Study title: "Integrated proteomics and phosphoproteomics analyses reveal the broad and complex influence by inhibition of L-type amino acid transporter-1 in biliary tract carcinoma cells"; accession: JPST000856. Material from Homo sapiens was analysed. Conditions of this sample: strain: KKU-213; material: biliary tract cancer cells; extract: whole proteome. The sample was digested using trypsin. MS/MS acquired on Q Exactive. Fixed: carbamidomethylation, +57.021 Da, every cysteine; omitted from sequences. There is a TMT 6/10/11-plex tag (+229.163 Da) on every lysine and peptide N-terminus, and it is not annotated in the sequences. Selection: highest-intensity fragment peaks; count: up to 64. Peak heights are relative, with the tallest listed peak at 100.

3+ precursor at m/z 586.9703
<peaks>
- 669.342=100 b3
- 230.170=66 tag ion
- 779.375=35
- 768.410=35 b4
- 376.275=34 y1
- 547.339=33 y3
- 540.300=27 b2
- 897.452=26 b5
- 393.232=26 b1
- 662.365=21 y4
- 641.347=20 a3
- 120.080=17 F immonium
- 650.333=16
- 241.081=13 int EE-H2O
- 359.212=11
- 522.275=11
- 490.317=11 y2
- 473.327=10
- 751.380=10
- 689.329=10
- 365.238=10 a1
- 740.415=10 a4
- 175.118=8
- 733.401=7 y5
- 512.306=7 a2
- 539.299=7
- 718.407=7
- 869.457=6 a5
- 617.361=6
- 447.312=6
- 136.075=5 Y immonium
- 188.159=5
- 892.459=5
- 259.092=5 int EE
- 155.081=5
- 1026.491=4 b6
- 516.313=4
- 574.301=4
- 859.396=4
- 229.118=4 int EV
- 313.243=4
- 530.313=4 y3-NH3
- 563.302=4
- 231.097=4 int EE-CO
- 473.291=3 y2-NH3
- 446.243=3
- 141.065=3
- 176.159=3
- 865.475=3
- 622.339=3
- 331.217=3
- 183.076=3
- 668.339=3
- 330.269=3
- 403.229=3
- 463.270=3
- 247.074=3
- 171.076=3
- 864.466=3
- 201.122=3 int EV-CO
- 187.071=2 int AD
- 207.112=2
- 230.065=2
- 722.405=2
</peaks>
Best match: YFEVEEADGNK, confident, 99%
Chemical formula: C73[13C]8H121N15[15N]2O26 | Share of listed intensity explained: 69% | Species: Homo sapiens | Residues the ladder does not order: none